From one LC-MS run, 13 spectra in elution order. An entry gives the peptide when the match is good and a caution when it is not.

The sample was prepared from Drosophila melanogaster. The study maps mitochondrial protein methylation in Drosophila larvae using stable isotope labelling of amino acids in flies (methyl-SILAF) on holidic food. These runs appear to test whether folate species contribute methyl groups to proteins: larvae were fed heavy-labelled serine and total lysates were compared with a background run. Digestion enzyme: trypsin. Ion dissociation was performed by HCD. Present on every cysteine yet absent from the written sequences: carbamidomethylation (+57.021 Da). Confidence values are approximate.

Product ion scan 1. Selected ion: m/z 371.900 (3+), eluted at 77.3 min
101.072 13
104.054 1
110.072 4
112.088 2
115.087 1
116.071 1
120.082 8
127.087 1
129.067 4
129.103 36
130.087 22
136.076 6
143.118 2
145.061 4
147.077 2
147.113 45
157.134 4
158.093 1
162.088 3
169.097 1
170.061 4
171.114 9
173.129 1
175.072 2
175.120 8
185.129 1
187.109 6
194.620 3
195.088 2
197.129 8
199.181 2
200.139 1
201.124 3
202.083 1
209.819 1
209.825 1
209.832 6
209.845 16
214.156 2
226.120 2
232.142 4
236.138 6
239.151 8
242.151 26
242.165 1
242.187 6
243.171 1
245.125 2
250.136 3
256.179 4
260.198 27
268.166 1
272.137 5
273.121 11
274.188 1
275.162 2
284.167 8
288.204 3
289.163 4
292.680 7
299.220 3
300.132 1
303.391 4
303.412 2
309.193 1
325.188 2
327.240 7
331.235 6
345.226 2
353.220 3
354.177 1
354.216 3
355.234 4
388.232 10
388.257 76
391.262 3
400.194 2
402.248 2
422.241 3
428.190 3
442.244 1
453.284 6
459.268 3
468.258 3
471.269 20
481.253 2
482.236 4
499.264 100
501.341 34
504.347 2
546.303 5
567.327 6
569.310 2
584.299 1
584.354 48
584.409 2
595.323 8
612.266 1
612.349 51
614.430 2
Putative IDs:
1. VRDQIIGALK with an M+1 precursor [almost certain]
Calculated mass: 1111.6713 Da
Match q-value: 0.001
Species: Drosophila melanogaster
Fragment annotation: 101.07: Q immonium; 112.09: R-NH3 immonium; 129.07: int(GA); 129.10: y1-H2O; 130.09: y1-NH3; 143.12: int(IG-CO); 147.11: y1; 157.13: int(AL-CO); 171.11: int(IG); 185.13: int(AL); 214.16: int(QI-CO); 239.15: b2-NH3; 242.15: int(QI); 242.19: y2-H2O; 243.17: y2-NH3; 250.14: b4^2; 256.18: b2; 260.20: y2; 272.14: int(RD); 331.24: y3; 354.18: b3-NH3; 354.22: b6-H2O^2; 355.23: int(QII); 388.26: y4; 400.19: int(RDQ); 471.27: a4; 481.25: b4-H2O; 482.24: b4-NH3; 499.26: b4; 501.34: y5; 584.35: a5; 595.32: b5-NH3; 612.35: b5; 614.43: y6

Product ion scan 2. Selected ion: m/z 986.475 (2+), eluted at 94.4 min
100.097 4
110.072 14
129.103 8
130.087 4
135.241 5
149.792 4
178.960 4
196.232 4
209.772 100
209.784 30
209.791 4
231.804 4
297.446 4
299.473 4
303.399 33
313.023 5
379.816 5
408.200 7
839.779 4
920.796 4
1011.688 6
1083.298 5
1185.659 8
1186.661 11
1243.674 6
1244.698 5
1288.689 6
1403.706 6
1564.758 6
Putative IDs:
1. GNVHCCGPVEQGLFLQR with an M+1 precursor [highly likely]
Calculated mass: 1969.9251 Da
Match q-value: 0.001
Species: Drosophila melanogaster
Fragment annotation: 110.07: H immonium; 408.20: b4; 1186.66: y10; 1243.67: y11; 1403.71: y12

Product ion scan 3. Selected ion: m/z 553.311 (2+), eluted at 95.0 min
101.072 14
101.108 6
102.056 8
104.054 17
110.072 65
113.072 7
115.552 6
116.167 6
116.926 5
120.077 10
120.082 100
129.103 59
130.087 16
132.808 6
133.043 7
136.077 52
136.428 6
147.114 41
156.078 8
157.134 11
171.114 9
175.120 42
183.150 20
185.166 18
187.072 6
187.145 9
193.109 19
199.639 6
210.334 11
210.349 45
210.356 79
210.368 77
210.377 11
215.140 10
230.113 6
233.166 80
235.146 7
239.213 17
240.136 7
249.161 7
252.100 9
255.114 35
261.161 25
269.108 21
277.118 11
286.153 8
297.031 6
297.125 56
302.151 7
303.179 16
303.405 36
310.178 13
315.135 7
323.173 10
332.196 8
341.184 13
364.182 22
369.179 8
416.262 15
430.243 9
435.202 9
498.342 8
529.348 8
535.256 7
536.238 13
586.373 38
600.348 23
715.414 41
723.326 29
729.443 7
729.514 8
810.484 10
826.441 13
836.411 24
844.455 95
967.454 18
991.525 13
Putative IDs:
1. LFEEGLIQR with an M+1 precursor [almost certain]
Calculated mass: 1103.5975 Da
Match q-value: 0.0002
Species: Drosophila melanogaster
Fragment annotation: 101.07: Q immonium; 102.06: E immonium; 120.08: F immonium; 175.12: y1; 233.17: a2; 261.16: b2; 286.15: y2-NH3; 303.18: y2; 416.26: y3; 529.35: y4; 586.37: y5; 715.41: y6; 826.44: y7-H2O; 844.46: y7; 991.53: y8

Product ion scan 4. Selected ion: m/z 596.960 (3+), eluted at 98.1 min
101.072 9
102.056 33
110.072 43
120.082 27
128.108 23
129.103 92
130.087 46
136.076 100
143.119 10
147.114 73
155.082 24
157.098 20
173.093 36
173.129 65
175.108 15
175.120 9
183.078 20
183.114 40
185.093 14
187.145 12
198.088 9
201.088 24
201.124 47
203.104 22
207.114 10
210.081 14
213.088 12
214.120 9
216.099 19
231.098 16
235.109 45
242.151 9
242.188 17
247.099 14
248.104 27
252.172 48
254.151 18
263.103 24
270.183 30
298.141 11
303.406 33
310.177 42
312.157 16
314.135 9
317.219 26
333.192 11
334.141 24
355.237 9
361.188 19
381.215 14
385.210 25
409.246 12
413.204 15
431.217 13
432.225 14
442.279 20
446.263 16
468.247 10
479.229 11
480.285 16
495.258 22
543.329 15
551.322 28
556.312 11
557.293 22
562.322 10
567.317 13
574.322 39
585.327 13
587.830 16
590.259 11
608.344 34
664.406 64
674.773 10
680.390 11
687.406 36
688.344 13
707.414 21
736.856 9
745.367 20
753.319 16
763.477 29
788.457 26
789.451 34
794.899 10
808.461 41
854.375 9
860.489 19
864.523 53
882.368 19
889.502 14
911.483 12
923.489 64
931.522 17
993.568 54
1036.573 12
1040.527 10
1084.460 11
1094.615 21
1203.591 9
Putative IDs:
1. EAVNTAYETTLQEGLK plus a sodium ion in place of a proton (+21.982 Da), site not determined [highly likely]
Species: Drosophila melanogaster
Fragment annotation: 101.07: Q immonium; 102.06: a1; 129.10: y1-H2O; 130.09: y1-NH3; 136.08: Y immonium; 147.11: y1; 173.09: a2; 183.08: b2-H2O; 201.09: b2; 242.19: y2-H2O; 317.22: y3; 446.26: y4; 556.31: y5-H2O; 557.29: y5-NH3; 574.32: y5; 687.41: y6; 688.34: y12^2; 736.86: y13-NH3^2; 745.37: y13^2; 788.46: y7; 794.90: y14^2; 882.37: b8-H2O; 889.50: y8; 1040.53: y9; 1084.46: b10-H2O; 1203.59: y10

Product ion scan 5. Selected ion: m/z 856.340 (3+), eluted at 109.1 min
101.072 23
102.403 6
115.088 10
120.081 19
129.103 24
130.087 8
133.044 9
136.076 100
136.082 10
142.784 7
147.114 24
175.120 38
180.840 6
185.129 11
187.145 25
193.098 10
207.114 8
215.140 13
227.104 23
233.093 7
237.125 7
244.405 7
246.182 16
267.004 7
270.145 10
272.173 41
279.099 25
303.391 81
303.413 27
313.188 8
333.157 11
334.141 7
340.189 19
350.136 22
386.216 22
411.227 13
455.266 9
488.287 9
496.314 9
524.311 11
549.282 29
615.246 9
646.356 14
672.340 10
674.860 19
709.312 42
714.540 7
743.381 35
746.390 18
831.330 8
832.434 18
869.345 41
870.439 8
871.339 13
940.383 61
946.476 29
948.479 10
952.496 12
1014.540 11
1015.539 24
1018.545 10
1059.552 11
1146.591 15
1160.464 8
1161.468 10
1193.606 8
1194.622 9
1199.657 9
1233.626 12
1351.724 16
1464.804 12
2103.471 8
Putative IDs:
1. YDAFMGYGPATDDGYACCYNPR with an M+3 precursor [highly likely]
Calculated mass: 2562.9879 Da
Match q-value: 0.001
Species: Drosophila melanogaster
Fragment annotation: 120.08: F immonium; 133.04: C(cam) immonium; 136.08: Y immonium; 175.12: y1; 270.15: int(PAT); 272.17: y2; 279.10: b2; 334.14: int(DAF); 350.14: b3; 386.22: y3; 549.28: y4; 709.31: y5; 869.35: y6; 940.38: y7; 1160.46: y9; 1161.47: y9+i

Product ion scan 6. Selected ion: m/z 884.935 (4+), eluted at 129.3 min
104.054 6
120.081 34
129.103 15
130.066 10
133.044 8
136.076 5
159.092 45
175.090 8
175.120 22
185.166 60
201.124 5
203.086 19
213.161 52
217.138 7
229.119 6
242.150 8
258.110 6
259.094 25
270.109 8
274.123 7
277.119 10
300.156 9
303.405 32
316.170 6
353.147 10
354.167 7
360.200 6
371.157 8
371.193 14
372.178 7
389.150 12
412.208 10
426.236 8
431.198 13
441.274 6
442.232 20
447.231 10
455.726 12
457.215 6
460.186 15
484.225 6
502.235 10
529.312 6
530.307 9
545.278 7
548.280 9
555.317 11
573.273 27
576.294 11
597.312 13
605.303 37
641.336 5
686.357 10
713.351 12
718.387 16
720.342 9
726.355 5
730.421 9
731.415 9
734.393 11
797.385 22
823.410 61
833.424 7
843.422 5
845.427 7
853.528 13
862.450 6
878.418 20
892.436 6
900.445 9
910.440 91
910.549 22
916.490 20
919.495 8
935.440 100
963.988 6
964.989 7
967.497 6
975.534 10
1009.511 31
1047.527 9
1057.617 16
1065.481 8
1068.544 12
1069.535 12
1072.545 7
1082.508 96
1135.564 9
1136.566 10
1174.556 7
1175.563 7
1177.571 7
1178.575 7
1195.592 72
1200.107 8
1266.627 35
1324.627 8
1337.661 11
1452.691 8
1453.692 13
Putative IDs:
1. LVLDNGSAASATGDVHGNIDGVFEWVSPEGEHVR with an M+2 precursor [highly likely]
Calculated mass: 3533.6811 Da
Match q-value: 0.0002
Species: Drosophila melanogaster
Fragment annotation: 120.08: F immonium; 159.09: W immonium; 175.12: y1; 185.17: a2; 201.12: int(LD-CO); 213.16: b2; 229.12: int(LD); 277.12: int(FE); 371.16: int(SPEG); 412.21: y7^2; 441.27: b4; 442.23: int(VLDN); 455.73: y8^2; 502.24: int(EWVS); 555.32: b5; 597.31: y5; 726.36: y6; 823.41: y7; 892.44: y8-H2O; 910.44: y8; 1009.51: y9; 1082.51: y19^2; 1177.57: y10-H2O; 1178.58: y10-H2O+i; 1195.59: y10; 1324.63: y11; 1453.69: y12-H2O

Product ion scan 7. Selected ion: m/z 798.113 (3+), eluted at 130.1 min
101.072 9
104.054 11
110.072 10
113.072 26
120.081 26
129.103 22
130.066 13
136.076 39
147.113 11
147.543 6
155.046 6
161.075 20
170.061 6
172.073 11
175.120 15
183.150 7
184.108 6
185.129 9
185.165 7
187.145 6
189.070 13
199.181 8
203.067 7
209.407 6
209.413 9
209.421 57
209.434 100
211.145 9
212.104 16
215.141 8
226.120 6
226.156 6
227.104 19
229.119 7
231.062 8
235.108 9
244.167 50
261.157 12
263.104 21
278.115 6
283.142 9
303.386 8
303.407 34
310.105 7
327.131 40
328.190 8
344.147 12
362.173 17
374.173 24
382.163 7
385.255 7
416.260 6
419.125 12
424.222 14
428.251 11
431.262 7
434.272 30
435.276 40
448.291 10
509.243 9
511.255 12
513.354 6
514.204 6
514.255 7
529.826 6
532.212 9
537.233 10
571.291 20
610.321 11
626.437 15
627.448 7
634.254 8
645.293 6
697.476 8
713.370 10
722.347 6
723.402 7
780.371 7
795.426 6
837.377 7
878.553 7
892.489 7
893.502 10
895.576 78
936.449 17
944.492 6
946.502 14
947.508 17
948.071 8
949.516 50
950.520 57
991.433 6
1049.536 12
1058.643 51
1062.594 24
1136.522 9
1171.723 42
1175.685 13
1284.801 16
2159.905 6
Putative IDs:
1. GNPNDPANLDVIIYPTAIKLPR with an M+1 precursor [about even]
2. GNPNDPAN(deam)LDVIIYPTAIKLPR [less likely]
3. GNPN(deam)DPANLDVIIYPTAIKLPR [less likely]
The 1 Da shift has two readings: isotope or deamidation.
Fragment annotation (top candidate): 136.08: Y immonium; 155.05: b2-NH3; 172.07: b2; 175.12: y1; 283.14: int(PAN); 327.13: int(PND); 328.19: int(LDV); 362.17: int(YPT); 385.26: y3; 448.29: y8^2; 511.26: int(PANLD); 513.35: y4; 529.83: y9^2; 610.32: int(PANLDV); 626.44: y5; 697.48: y6; 878.55: y8-NH3; 895.58: y8; 1058.64: y9; 1171.72: y10; 1284.80: y11

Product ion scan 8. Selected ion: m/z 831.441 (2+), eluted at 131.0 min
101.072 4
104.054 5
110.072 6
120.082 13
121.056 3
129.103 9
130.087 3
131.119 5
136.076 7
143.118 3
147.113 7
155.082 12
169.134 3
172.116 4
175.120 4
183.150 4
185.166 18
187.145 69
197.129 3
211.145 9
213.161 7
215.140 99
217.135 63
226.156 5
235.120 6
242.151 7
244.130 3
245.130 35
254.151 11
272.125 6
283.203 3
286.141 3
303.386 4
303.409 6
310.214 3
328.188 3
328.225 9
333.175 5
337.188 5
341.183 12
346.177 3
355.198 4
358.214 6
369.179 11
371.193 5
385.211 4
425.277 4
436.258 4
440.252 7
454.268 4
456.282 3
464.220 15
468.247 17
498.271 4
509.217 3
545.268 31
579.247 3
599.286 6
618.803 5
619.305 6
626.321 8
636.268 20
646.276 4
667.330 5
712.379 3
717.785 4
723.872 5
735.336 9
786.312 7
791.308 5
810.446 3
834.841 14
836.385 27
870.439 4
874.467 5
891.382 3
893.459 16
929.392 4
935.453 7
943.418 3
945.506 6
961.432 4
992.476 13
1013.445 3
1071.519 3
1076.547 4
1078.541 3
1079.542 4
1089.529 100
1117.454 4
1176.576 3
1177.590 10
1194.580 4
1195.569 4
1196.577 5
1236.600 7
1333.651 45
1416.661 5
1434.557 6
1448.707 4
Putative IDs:
1. TLLPFPGVTVGDMGEK with an M+1 precursor [almost certain]
Calculated mass: 1659.8542 Da
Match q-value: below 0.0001
Species: Drosophila melanogaster
Fragment annotation: 104.05: M immonium; 120.08: F immonium; 129.10: y1-H2O; 130.09: y1-NH3; 147.11: y1; 155.08: int(PG); 183.15: int(LP-CO); 187.15: a2; 197.13: b2-H2O; 211.15: int(LP); 215.14: b2; 217.14: int(PF-CO); 245.13: int(PF); 254.15: int(PGV); 272.13: int(VGD); 310.21: b3-H2O; 328.23: b3; 333.18: y3; 355.20: int(PGVT); 358.21: int(LPF); 425.28: b4; 454.27: int(PGVTV); 464.22: y4; 498.27: int(PFPGV); 545.27: y11^2; 579.25: y5; 618.80: y12^2; 619.31: y12^2+i; 636.27: y6; 667.33: y13^2; 723.87: y14^2; 735.34: y7; 836.39: y8; 935.45: y9; 992.48: y10; 1071.52: y11-H2O; 1089.53: y11; 1236.60: y12; 1333.65: y13

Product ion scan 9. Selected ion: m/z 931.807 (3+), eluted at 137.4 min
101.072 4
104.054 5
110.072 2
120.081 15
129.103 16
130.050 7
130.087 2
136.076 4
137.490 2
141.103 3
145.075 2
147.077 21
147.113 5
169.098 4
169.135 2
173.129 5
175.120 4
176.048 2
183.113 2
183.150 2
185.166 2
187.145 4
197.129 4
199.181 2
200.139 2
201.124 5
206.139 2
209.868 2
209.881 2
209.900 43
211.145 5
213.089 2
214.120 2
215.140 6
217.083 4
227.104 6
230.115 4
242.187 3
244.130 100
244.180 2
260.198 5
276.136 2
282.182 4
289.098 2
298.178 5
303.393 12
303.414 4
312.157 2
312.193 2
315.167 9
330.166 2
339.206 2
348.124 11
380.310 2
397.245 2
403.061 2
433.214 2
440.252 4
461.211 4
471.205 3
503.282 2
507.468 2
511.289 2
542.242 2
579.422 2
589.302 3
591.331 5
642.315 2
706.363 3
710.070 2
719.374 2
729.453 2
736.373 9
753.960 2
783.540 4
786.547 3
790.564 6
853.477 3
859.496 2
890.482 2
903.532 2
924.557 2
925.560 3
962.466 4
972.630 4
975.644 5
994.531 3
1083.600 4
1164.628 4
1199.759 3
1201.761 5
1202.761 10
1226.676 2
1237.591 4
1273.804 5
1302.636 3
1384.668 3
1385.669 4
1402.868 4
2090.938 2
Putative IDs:
1. TDMLKFPEFQFPDVKVDPITQ(deam)APQ with an M+1 precursor [about even]
2. TDMLKFPEFQFPDVKVDPITQAPQ with an M+2 precursor [less likely]
The 1 Da shift has two readings: isotope or deamidation.
Species: Drosophila melanogaster
Fragment annotation (top candidate): 101.07: Q immonium; 104.05: M immonium; 120.08: F immonium; 130.05: y1-NH3; 147.08: y1; 217.08: b2; 227.10: y2-NH3; 244.13: y2; 312.16: int(PDV); 312.19: int(PIT); 315.17: y3; 348.12: b3; 433.21: a4; 440.25: int(PDVK); 461.21: b4; 589.30: b5; 736.37: b6; 962.47: b8; 1237.59: b10; 1384.67: b11; 1385.67: b11+i

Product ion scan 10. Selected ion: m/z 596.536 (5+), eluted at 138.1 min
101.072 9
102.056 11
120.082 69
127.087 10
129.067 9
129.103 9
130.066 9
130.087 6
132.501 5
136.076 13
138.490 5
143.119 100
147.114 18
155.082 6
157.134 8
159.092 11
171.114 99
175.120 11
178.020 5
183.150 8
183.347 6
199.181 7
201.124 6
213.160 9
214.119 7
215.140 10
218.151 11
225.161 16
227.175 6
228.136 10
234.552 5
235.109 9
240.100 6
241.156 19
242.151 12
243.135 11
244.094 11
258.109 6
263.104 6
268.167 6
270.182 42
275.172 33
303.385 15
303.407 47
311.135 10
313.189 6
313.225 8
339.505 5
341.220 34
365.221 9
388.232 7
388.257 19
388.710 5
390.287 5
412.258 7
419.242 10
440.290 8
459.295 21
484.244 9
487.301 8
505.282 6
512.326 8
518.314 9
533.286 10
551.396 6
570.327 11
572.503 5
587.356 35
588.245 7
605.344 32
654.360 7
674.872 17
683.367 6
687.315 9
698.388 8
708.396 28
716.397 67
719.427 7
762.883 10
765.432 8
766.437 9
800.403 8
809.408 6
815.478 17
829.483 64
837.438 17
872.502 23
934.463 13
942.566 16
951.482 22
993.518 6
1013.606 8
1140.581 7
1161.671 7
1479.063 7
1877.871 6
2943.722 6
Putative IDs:
1. AVVAVAGQGAAASNHKEALAFAILEQALGAK with an M+2 precursor [highly likely]
Calculated mass: 2975.6193 Da
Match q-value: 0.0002
Species: Drosophila melanogaster
Fragment annotation: 101.07: Q immonium; 102.06: E immonium; 120.08: F immonium; 129.07: int(AG); 129.10: y1-H2O; 130.09: y1-NH3; 143.12: a2; 147.11: y1; 171.11: b2; 199.18: int(IL-CO); 201.12: y2-NH3; 214.12: int(AAA); 215.14: int(LE-CO); 218.15: y2; 227.18: int(IL); 228.14: int(VAG); 240.10: int(EQ-H2O); 242.15: int(AVA); 243.14: int(LE); 258.11: int(EQ); 270.18: b3; 275.17: y3; 313.19: int(QAL); 313.23: a4; 341.22: b4; 388.26: y4; 440.29: b5; 459.30: y5; 570.33: y6-NH3; 587.36: y6; 698.39: y7-H2O; 716.40: y7; 829.48: y8; 942.57: y9; 1013.61: y10

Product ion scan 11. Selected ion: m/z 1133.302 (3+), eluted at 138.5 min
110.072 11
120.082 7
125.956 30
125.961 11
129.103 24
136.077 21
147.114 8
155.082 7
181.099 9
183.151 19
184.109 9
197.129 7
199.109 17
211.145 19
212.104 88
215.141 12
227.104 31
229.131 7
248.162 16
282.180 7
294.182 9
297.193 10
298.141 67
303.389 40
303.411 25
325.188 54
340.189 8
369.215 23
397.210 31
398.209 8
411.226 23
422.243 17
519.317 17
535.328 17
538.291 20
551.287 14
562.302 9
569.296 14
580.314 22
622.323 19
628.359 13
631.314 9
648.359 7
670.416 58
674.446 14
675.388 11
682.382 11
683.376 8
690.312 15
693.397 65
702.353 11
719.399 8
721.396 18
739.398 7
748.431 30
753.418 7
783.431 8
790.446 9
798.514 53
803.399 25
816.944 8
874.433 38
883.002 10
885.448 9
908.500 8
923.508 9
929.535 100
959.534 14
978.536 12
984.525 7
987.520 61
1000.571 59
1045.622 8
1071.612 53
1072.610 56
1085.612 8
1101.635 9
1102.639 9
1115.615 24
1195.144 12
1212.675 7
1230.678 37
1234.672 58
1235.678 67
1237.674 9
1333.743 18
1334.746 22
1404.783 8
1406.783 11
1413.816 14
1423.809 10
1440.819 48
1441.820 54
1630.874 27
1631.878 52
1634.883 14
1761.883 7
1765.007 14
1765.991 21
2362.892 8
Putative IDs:
1. EIVTHLPPLTEPLPNLPEAVYAAPLAESAITK with an M+3 precursor [almost certain]
Calculated mass: 3393.8436 Da
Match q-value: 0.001
Species: Drosophila melanogaster
Fragment annotation: 110.07: H immonium; 129.10: y1-H2O; 136.08: Y immonium; 147.11: y1; 215.14: a2; 248.16: y2; 282.18: int(APL); 298.14: int(PEA); 325.19: int(LPN); 340.19: int(EPL); 397.21: int(PEAV); 411.23: int(LPEA); 422.24: int(PLPN); 519.32: y5; 535.33: int(PLPNL); 538.29: int(PPLTE); 551.29: int(PNLPE); 562.30: b5-H2O; 569.30: int(PLAESA); 580.31: b5; 622.32: int(PNLPEA); 631.31: int(PEAVYA); 648.36: y6; 675.39: b6-H2O; 693.40: b6; 719.40: y7; 790.45: b7; 883.00: b16^2; 929.54: y9; 1071.61: y11; 1072.61: y11+i; 1101.64: b10; 1102.64: b10+i; 1212.68: b11-H2O; 1230.68: b11; 1234.67: y12; 1235.68: y12+i; 1333.74: y13; 1334.75: y13+i; 1404.78: y14; 1440.82: b13; 1441.82: b13+i; 1630.87: y16; 1631.88: y16+i; 1634.88: b15-NH3; 1765.01: b16

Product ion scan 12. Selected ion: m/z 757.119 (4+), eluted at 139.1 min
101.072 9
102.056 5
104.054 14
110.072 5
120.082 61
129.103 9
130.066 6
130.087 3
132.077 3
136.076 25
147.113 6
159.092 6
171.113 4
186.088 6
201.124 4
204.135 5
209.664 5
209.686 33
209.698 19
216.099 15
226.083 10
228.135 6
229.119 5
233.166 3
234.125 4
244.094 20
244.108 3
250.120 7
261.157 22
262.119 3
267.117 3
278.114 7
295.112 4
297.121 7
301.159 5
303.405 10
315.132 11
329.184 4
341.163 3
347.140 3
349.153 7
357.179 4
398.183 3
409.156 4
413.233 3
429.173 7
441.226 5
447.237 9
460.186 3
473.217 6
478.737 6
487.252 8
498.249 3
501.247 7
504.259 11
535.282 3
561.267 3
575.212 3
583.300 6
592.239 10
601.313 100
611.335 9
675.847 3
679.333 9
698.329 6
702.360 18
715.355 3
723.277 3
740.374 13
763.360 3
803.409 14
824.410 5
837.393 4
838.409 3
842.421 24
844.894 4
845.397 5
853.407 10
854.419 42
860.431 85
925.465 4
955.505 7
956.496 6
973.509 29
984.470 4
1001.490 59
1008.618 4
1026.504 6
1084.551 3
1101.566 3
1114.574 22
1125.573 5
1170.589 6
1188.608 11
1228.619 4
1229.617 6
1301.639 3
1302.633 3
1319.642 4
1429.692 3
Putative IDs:
1. GVFHGLENFINEANYMSQIGTTPGWGGK with an M+1 precursor [almost certain]
Calculated mass: 3023.4236 Da
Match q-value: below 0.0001
Species: Drosophila melanogaster
Fragment annotation: 101.07: Q immonium; 102.06: E immonium; 104.05: M immonium; 110.07: H immonium; 120.08: F immonium; 129.10: a2; 130.09: y1-NH3; 136.08: Y immonium; 147.11: y1; 159.09: W immonium; 171.11: int(GL); 186.09: int(AN); 204.14: y2; 216.10: int(SQ); 226.08: int(EN-H2O); 228.14: int(IN); 234.13: int(NF-CO); 244.09: int(EN); 244.11: int(GW); 250.12: int(NY-CO); 261.16: y3; 262.12: int(NF); 267.12: int(YM-CO); 278.11: int(NY); 295.11: int(YM); 297.12: int(NEA-H2O); 301.16: y6^2; 315.13: int(NEA); 329.18: int(SQI); 341.16: int(PGW); 347.14: int(MSQ); 349.15: int(ANY); 357.18: int(LEN); 398.18: int(PGWG); 409.16: int(NYM); 413.23: a4; 429.17: int(NEAN); 441.23: b4; 447.24: y4; 498.25: b5; 501.25: b9^2; 504.26: y5; 601.31: y6; 611.34: b6; 679.33: b12^2; 702.36: y7; 740.37: b7; 763.36: b14-NH3^2; 803.41: y8; 837.39: b8-NH3; 842.42: y9-H2O; 844.89: b15-NH3^2; 845.40: b15-NH3^2+i; 853.41: b15^2; 854.42: b8; 860.43: y9; 955.51: y10-H2O; 956.50: y10-NH3; 973.51: y10; 984.47: b9-NH3; 1001.49: b9; 1084.55: y11-NH3; 1101.57: y11; 1114.57: b10; 1170.59: y12-H2O; 1188.61: y12; 1228.62: b11; 1229.62: b11+i; 1301.64: y13-H2O; 1302.63: y13-NH3; 1319.64: y13

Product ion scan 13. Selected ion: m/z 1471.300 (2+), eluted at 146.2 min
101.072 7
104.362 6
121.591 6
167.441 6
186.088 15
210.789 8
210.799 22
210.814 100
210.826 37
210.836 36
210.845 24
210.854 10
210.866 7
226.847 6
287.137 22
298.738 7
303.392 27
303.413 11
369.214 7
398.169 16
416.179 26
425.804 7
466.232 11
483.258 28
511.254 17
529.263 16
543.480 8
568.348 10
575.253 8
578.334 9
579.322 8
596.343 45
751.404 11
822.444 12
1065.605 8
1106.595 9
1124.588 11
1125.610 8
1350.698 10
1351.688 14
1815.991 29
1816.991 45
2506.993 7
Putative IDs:
1. ETGQIPASINIPLGVVSQELAASEQLFK with an M+2 precursor [about even]
Fragment annotation: 101.07: Q immonium; 287.14: int(TGQ); 369.21: int(IPAS); 398.17: b4-H2O; 416.18: b4; 483.26: int(PASIN); 511.25: b5-H2O; 529.26: b5; 596.34: int(PASINI); 751.40: y6; 822.44: y7; 1106.60: b11-H2O; 1124.59: b11; 1350.70: y12; 1815.99: y17; 1816.99: y17+i